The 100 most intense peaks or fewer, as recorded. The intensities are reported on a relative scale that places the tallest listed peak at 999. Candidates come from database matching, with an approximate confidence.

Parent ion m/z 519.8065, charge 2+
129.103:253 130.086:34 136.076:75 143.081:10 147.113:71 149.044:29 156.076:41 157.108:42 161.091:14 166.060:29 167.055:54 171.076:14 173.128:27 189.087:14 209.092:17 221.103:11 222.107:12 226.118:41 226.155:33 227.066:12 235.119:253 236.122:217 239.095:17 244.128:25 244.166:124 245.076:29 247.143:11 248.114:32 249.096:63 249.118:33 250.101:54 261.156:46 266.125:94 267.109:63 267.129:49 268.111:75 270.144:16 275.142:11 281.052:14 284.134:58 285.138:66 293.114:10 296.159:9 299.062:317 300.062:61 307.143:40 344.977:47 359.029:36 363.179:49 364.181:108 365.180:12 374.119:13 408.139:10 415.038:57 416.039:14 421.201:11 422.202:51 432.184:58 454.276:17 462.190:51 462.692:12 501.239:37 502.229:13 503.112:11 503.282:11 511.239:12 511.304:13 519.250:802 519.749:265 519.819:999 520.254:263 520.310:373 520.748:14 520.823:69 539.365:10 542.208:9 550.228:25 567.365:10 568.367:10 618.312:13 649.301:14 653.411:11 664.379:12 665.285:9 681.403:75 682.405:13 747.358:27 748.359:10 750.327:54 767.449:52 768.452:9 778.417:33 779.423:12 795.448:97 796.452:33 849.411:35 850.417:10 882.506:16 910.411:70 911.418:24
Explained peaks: 147.113 (y_1 +K), 244.166 (y_2 +P), 882.506 (y_8), 454.276 (b_4), 567.365 (b_5 +L), 681.403 (b_6 +N), 795.448 (b_7 +N), 129.103 (y_1-H2O), 130.086 (y_1-NH3), 226.155 (y_2-H2O), 767.449 (y_7-H2O), 664.379 (b_6-NH3), 778.417 (b_7-NH3), 539.365 (a_5), 653.411 (a_6), 682.405 (b_6 M+1), 768.452 (y_7-H2O M+1), 779.423 (b_7-NH3 M+1), 796.452 (b_7 M+1)
Sequences that fit:
1. RPVTLNNPK, 99%
Modified residues: none; Mass error: +0.3 ppm; Intensity explained: 14%; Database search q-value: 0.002; Source protein: Large ribosomal subunit protein uL23 (rpl23a, Q54BQ3); Residues: 61-69; Observed mass: 1037.598 Da; Residues the ladder does not order: P2-T4

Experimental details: Material from Dictyostelium discoideum was analysed. Experimental condition: strain: AX3; genotype: wild type; treatment: immunoprecipitation with anti-O-Ser-fucose antibody; extract: anti-FOS immunoprecipitate. The peptides come from proteins digested with trypsin. Setup: Q Exactive Plus, HCD.